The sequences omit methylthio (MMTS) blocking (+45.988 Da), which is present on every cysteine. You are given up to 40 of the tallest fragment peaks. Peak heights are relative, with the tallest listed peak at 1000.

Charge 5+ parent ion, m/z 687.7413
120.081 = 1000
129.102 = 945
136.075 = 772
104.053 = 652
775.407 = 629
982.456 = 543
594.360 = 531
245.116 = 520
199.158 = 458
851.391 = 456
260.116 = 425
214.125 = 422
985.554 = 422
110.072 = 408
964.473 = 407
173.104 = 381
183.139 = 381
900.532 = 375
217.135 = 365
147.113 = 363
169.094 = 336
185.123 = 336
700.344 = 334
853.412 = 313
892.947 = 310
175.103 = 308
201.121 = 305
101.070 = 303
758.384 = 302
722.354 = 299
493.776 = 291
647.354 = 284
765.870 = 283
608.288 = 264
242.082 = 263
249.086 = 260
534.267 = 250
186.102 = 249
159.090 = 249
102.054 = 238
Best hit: EDVKPGDQLMFSYTHILMETNPLQISHYK (0.60)
Measured neutral mass: 3433.670 Da
Fragment annotation:
120.081 = 1000 imm F
129.102 = 945 y1-H2O
136.075 = 772 imm Y
104.053 = 652 imm M
775.407 = 629 y6
982.456 = 543 ?
594.360 = 531 ?
245.116 = 520 ?
199.158 = 458 ?
851.391 = 456 b8-H2O
260.116 = 425 ?
214.125 = 422 ?
985.554 = 422 y8
110.072 = 408 imm H
964.473 = 407 b9-H2O
173.104 = 381 ?
183.139 = 381 ?
900.532 = 375 ?
217.135 = 365 ?
147.113 = 363 y1
169.094 = 336 ?
185.123 = 336 ?
700.344 = 334 ?
853.412 = 313 ?
892.947 = 310 ?
175.103 = 308 ?
201.121 = 305 ?
101.070 = 303 imm Q
758.384 = 302 y6-NH3
722.354 = 299 y12-NH3++
493.776 = 291 ?
647.354 = 284 y5
765.870 = 283 ?
608.288 = 264 ?
242.082 = 263 ?
249.086 = 260 ?
534.267 = 250 y4
186.102 = 249 ?
159.090 = 249 ?
102.054 = 238 a1

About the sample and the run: Source species: Gallus gallus. Experimental condition: strain: specific-pathogen-free White Leghorn; material: spleen; time: 4 days post-infection. The protein sample was treated with trypsin for digestion. These spectra were measured on Q Exactive.